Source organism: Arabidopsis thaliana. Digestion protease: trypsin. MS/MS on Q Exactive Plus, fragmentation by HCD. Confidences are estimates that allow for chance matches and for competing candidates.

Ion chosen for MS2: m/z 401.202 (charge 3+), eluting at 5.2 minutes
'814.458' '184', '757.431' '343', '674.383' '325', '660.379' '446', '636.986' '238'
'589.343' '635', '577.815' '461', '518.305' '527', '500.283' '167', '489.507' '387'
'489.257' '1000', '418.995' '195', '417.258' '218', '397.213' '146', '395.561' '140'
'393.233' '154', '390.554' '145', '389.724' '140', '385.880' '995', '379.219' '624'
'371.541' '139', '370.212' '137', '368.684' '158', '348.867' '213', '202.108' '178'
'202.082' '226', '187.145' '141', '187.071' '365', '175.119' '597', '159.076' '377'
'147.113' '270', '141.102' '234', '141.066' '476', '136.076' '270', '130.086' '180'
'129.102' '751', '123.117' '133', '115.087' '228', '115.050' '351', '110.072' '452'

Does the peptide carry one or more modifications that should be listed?
Yes, this peptide has a diglycine remnant of ubiquitin on K10.

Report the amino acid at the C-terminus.
That is arginine (R).

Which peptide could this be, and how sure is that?
ADNSGPAATK(+114.04)R, probability 99%

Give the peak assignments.
a2+ 159.076, y1+ 175.119, b2+ 187.071, y6-H2O++ 370.212, y6++ 379.219, y2+ 417.258, y3+ 518.305, y4+ 589.343, y5+ 660.379, y6+ 757.431, y7+ 814.458

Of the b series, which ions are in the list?
b2.

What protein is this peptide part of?
Small ribosomal subunit protein RACK1z (RACK1A, O24456), residues 283 to 293.